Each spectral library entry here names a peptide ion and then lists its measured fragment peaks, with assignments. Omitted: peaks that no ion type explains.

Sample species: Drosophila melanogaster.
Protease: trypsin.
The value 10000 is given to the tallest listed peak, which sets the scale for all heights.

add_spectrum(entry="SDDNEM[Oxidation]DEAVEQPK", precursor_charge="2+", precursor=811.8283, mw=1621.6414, mz=[129.102,130.087,147.113,175.072,185.057,203.067,226.155,230.077,244.093,244.166,300.085,300.156,316.117,318.095,354.215,355.201,372.227,374.105,392.114,414.128,415.113,432.139,449.217,463.153,483.260,501.270,544.156,561.182,600.339,671.377,782.409,800.423,915.448,935.270,998.488,1006.310,1062.484,1127.524,1173.515,1191.535,1192.530], h=[800,436,1050,974,359,1893,1462,840,409,10000,510,355,775,1569,1797,2216,1836,356,596,508,525,933,415,453,1075,3845,848,1412,2664,4153,747,1824,4004,470,2357,357,2472,787,488,803,869], label=["y(1)-18","y(1)-17","y(1)","a(2)","b(2)-18","b(2)","y(2)-18","internal-DN","internal-NE","y(2)","b(3)-18","internal-EAV","internal-DEA","b(3)","y(3)-18","y(3)-17","y(3)","internal-EM[Oxidation]D-18","internal-EM[Oxidation]D","b(4)-18","b(4)-17","b(4)","y(8)-18(2+)","internal-M[Oxidation]DEA","y(4)-18","y(4)","b(5)-17","b(5)","y(5)","y(6)","y(7)-18","y(7)","y(8)","b(8)-17","y(9)-64","b(9)-17","y(9)","y(10)-64","y(10)-18","y(10)","y(10)+i"])
Assignment confidence: 99%

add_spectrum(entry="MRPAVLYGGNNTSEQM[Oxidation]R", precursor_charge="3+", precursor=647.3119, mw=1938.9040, mz=[136.076,169.098,175.119,216.098,221.094,271.124,288.149,450.216,456.241,515.260,527.314,555.308,579.260,602.290,640.398,666.287,668.393,703.341,767.340,803.461,831.458,888.473,945.500,1045.466,1092.447], h=[10000,1306,2681,807,1082,1077,2012,1698,984,1321,1512,5879,1196,3545,2520,4871,8262,1658,2462,1215,3418,2034,2389,1192,1041], label=["imm. Y","internal-PA","y(1)","internal-NT","internal-YG","b(2)-17","b(2)","y(3)","b(4)","y(4)-64","a(5)","b(5)","y(4)","y(5)-64","a(6)","y(5)","b(6)","y(6)-64","y(6)","a(7)","b(7)","b(8)","b(9)","y(10)-64","y(10)-17"])
Assignment confidence: 90%

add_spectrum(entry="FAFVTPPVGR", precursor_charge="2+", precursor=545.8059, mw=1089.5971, mz=[120.083,175.122,191.121,219.117,366.189,525.324,626.373,725.445,872.513], h=[10000,2518,2475,5133,2385,9764,7672,3580,3108], label=["imm. F","y(1)","a(2)","b(2)","b(3)","y(5)","y(6)","y(7)","y(8)"])
Assignment confidence: 99%